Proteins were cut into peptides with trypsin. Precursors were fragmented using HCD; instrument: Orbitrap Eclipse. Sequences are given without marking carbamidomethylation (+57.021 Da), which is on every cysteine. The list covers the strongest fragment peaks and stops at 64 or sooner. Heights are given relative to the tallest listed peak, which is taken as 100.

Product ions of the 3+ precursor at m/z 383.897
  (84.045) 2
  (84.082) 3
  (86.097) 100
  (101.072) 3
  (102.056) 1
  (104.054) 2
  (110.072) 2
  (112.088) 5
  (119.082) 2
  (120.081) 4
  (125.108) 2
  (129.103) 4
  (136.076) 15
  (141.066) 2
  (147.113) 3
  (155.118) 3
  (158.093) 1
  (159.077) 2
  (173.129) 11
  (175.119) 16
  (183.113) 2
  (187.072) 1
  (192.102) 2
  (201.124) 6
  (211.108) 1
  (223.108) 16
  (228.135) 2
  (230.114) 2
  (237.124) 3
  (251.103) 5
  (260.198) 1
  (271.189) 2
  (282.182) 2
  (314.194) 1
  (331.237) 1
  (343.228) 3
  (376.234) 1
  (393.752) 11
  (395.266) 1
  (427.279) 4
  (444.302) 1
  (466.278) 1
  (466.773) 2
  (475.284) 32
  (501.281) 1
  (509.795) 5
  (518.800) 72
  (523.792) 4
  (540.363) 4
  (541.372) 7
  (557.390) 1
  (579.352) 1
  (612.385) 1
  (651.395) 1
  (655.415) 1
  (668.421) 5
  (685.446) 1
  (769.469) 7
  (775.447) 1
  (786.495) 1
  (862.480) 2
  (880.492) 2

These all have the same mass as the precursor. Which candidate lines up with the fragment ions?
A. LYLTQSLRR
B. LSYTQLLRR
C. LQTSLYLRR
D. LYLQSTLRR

LSYTQLLRR, option B. The number of matched b and y ions is 3 for A, 10 for B, 3 for C and 3 for D.

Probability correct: 0.99
Matched peaks:
mz,ion
86.097,Imm-L/I
518.800,y8++
475.284,y7++
175.119,y1
223.108,SY-CO internal
136.076,Imm-Y
173.129,a2
393.752,y6++
769.469,y6-NH3
201.124,b2
112.088,Imm-R-NH3
251.103,SY internal
509.795,y8-H2O++
668.421,y5-NH3
540.363,y4-NH3
427.279,y3-NH3
343.228,y5++
101.072,Imm-Q
230.114,TQ internal
183.113,b2-H2O
466.773,y7-NH3++
84.045,Imm-Q-NH3
685.446,y5
466.278,y7-H2O++
557.390,y4
314.194,y2-NH3
444.302,y3
786.495,y6
158.093,y1-NH3